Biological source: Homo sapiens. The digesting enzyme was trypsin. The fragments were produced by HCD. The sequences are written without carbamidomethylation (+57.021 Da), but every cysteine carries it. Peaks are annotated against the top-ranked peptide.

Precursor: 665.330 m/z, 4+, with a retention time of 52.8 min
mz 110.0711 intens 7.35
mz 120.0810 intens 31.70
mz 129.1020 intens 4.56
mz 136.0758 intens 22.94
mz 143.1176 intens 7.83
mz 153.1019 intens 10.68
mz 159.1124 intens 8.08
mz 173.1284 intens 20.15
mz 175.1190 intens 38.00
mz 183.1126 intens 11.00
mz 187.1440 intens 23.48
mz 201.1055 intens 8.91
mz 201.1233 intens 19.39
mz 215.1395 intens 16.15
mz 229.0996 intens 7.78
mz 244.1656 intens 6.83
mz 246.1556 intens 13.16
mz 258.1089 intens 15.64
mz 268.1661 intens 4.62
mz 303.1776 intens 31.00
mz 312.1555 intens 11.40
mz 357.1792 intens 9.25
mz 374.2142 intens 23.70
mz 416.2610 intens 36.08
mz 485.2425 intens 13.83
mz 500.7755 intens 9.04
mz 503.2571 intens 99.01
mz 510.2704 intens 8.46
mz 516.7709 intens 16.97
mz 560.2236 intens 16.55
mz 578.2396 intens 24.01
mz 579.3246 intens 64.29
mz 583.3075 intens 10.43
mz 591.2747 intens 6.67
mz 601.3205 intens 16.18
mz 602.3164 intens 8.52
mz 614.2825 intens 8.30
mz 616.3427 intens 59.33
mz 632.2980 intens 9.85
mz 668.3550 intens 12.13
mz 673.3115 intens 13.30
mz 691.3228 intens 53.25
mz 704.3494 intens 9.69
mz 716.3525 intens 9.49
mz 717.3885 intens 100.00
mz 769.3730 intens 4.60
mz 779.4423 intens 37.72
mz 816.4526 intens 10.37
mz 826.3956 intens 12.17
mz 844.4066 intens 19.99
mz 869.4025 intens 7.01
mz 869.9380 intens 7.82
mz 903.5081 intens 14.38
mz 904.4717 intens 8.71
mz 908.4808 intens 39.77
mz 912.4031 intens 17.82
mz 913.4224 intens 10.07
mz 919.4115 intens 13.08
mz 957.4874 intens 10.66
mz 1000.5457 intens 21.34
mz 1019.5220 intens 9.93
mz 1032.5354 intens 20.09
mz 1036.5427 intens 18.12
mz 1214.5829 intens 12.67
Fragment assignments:
m/z 175.1190: y1 +R
m/z 246.1556: y2 +A
m/z 374.2142: y3 +Q
m/z 503.2571: y4 +E
m/z 616.3427: y5 +L
m/z 717.3885: y6 +T
m/z 816.4526: y7 +V
m/z 869.9380: y16++
m/z 485.2425: y4-H2O
m/z 229.0996: b2-H2O
m/z 869.4025: b16-H2O++
m/z 110.0711: Imm-H
m/z 120.0810: Imm-F
Peptide: [Acetyl]-GFNMSIPMPGHPVNFSSVTLEQAR (90%)
PTMs: acetylation on the N-terminus | Formula: C117H180N32O35S2 | Calculated monoisotopic mass: 2657.2730 Da | Cleavages seen: 8 of 23 | Source protein: Ubiquitin-like modifier-activating enzyme ATG7 (ATG7, O95352) | Position in protein: 432-455 | Order not shown by the fragments: G1-M8, P9-S17